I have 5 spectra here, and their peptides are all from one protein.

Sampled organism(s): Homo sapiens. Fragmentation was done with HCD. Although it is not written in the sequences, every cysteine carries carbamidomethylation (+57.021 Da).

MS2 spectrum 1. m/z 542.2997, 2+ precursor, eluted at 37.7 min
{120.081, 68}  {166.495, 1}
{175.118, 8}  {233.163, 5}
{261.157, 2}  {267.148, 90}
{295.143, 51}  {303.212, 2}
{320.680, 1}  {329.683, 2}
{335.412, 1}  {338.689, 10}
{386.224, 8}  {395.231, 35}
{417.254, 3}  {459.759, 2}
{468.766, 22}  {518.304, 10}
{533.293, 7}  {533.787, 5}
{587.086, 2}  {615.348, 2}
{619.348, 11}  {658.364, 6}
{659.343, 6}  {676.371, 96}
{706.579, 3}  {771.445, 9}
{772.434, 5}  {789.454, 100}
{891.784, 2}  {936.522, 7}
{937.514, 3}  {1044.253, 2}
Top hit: FFLGTTNKR
Posterior probability: 99%
Not ruled out: -
Annotation: 175.12 y1+ +R; 303.21 y2+ +K; 417.25 y3+ +N; 518.30 y4+ +T; 619.35 y5+ +T; 676.37 y6+ +G; 338.69 y6++; 789.45 y7+ +L; 395.23 y7++; 936.52 y8+ +F; 468.77 y8++; 295.14 b2+ +FF; 658.36 y6-H2O+; 659.34 y6-NH3+; 329.68 y6-H2O++; 771.45 y7-H2O+; 772.43 y7-NH3+; 386.22 y7-H2O++; 459.76 y8-H2O++; 267.15 a2+; 533.29 prec-H2O++; 533.79 prec-NH3++; 233.16 internal FL-CO; 261.16 internal FL; 120.08 immonium F

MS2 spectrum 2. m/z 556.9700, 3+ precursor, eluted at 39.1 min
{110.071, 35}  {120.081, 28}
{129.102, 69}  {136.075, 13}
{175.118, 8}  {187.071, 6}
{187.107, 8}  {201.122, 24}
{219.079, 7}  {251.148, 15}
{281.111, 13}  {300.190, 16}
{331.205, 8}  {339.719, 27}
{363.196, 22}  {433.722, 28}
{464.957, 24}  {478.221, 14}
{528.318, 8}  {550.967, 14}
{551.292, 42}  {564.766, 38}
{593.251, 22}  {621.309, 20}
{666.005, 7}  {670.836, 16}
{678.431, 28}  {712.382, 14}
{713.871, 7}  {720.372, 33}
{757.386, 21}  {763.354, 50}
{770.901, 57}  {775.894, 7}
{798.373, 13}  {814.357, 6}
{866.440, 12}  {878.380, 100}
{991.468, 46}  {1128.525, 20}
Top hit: KTVVLHIDGLDDTSR
Posterior probability: 99%
Not ruled out: -
Annotation: 175.12 y1+ +R; 363.20 y3+ +TS; 478.22 y4+ +D; 593.25 y5+ +D; 763.35 y7+ +GL; 878.38 y8+ +D; 991.47 y9+ +I; 1128.53 y10+ +H; 564.77 y10++; 621.31 y11++ +L; 670.84 y12++ +V; 720.37 y13++ +V; 770.90 y14++ +T; 678.43 b6+; 339.72 b6++; 331.21 b6-NH3++; 550.97 prec-H2O+++; 551.29 prec-NH3+++; 201.12 internal TV; 251.15 internal LH; 300.19 internal TVV; 110.07 immonium H

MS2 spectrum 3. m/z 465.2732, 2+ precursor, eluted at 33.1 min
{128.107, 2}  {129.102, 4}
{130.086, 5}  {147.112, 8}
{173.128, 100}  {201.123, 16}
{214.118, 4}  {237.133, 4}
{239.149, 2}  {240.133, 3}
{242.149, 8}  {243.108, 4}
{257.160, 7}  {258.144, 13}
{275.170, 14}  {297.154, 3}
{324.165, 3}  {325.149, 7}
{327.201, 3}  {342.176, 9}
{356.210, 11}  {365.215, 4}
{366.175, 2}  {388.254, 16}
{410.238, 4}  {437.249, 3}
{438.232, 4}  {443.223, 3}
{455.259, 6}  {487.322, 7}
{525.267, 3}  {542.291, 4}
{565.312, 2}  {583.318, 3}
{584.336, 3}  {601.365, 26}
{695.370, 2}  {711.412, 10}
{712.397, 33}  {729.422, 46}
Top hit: SLQNVIQK
Posterior probability: 99%
Not ruled out: -
Annotation: 147.11 y1+ +K; 275.17 y2+ +Q; 388.25 y3+ +I; 487.32 y4+ +V; 601.37 y5+ +N; 729.42 y6+ +Q; 365.22 y6++; 201.12 b2+ +SL; 443.22 b4+ +QN; 542.29 b5+ +V; 129.10 y1-H2O+; 130.09 y1-NH3+; 257.16 y2-H2O+; 258.14 y2-NH3+; 584.34 y5-NH3+; 712.40 y6-NH3+; 525.27 b5-NH3+; 173.13 a2+; 214.12 internal NV; 242.15 internal LQ; 243.11 internal QN; 327.20 internal NVI; 342.18 internal QNV; 455.26 internal LQNV

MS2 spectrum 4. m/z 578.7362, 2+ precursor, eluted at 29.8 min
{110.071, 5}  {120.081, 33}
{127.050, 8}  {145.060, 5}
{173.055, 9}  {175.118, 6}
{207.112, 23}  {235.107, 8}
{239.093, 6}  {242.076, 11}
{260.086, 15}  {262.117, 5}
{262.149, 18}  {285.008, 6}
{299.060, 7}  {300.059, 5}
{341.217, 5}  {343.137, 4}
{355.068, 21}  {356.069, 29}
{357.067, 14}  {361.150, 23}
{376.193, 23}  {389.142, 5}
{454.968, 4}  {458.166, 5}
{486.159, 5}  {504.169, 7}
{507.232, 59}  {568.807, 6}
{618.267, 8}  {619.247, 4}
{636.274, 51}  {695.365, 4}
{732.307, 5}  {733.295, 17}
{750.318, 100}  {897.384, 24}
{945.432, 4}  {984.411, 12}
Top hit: GDSFNEMNSR
Posterior probability: 99%
Not ruled out: -
Annotation: 175.12 y1+ +R; 262.15 y2+ +S; 376.19 y3+ +N; 507.23 y4+ +M; 636.27 y5+ +E; 750.32 y6+ +N; 897.38 y7+ +F; 984.41 y8+ +S; 173.06 b2+ +GD; 260.09 b3+ +S; 618.27 y5-H2O+; 619.25 y5-NH3+; 732.31 y6-H2O+; 733.30 y6-NH3+; 242.08 b3-H2O+; 389.14 b4-H2O+; 504.17 b5-NH3+; 145.06 a2+; 207.11 internal SF-CO; 235.11 internal SF; 262.12 internal FN; 120.08 immonium F

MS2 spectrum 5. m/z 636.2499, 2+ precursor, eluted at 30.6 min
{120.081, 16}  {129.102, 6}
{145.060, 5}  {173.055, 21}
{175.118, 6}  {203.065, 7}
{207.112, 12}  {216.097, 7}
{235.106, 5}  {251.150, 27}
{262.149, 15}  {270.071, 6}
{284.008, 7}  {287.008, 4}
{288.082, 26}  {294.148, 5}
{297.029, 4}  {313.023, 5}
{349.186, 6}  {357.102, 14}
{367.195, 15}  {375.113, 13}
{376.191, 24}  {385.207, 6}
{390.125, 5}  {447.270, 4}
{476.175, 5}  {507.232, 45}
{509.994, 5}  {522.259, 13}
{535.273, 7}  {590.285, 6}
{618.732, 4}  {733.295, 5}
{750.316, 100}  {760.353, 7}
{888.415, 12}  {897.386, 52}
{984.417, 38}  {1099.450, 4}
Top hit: DGDSFNEMNSR
Posterior probability: 99%
Not ruled out: -
Annotation: 175.12 y1+ +R; 262.15 y2+ +S; 376.19 y3+ +N; 507.23 y4+ +M; 750.32 y6+ +NE; 897.39 y7+ +F; 984.42 y8+ +S; 1099.45 y9+ +D; 173.06 b2+ +DG; 288.08 b3+ +D; 375.11 b4+ +S; 733.30 y6-NH3+; 270.07 b3-H2O+; 357.10 b4-H2O+; 145.06 a2+; 203.07 internal DS; 207.11 internal SF-CO; 235.11 internal SF; 120.08 immonium F

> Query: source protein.
Armadillo repeat-containing protein 1 (ARMC1, Q9NVT9).

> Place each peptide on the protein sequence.
SLQNVIQK (85-92), DGDSFNEMNSR (117-127), GDSFNEMNSR (118-127), FFLGTTNKR (133-141), KTVVLHIDGLDDTSR (143-157).

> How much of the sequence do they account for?
Out of 282 residues, 43; that is 15%.